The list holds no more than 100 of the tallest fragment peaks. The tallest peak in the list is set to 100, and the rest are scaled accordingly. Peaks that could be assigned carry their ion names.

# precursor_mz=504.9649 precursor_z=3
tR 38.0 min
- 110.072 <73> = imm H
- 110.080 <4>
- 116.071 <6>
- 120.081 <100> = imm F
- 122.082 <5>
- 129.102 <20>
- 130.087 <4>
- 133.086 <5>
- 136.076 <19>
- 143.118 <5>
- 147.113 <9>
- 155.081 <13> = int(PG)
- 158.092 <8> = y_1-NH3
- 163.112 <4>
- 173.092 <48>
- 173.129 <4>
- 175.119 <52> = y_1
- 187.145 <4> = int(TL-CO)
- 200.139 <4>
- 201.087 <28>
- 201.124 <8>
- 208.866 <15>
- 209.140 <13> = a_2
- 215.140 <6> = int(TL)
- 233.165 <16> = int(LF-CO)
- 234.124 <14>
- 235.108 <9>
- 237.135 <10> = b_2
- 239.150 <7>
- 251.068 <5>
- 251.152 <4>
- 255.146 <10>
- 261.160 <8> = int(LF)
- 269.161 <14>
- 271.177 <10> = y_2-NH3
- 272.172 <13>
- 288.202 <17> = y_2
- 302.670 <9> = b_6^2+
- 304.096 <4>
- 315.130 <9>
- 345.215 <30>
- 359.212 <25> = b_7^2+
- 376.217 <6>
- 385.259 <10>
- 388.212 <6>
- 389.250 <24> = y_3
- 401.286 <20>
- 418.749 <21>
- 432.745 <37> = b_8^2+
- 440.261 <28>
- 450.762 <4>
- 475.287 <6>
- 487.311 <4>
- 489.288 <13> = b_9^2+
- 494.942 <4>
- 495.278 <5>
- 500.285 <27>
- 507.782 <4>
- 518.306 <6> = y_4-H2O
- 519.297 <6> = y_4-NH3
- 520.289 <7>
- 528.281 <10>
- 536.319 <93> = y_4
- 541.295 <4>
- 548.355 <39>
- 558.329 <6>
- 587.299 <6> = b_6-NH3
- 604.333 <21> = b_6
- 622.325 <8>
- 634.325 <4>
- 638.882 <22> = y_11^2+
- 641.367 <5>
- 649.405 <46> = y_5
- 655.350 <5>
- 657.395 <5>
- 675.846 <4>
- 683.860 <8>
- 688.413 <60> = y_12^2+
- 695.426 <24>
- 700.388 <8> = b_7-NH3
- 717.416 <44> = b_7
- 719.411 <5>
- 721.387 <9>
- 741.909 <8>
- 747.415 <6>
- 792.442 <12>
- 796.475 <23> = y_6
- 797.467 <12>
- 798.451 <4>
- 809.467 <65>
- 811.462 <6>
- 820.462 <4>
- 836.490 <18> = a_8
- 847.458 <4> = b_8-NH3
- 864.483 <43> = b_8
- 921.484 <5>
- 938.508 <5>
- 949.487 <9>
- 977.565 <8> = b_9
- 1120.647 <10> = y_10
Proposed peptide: HVRPGGLFIFTLR (prob. 0.99)
Mods: none | Elemental formula: C72H113N21O15 | Precursor error: +0.2 ppm | Backbone bonds with an ion: 10 of 12 | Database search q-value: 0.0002 | From protein: Methyltransferase type 11 domain-containing protein (pdam_00024052, A0A3M6TCU1) | Position in protein: 158-170 | Precursor neutral mass: 1511.873 Da

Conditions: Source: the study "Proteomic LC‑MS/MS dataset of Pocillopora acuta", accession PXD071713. The material is from Pocillopora acuta. The sample: material: whole larvae (pool of 10); time: stage 4 settler. The protease used was trypsin. Fragmentation by HCD; spectra measured on Q Exactive HF.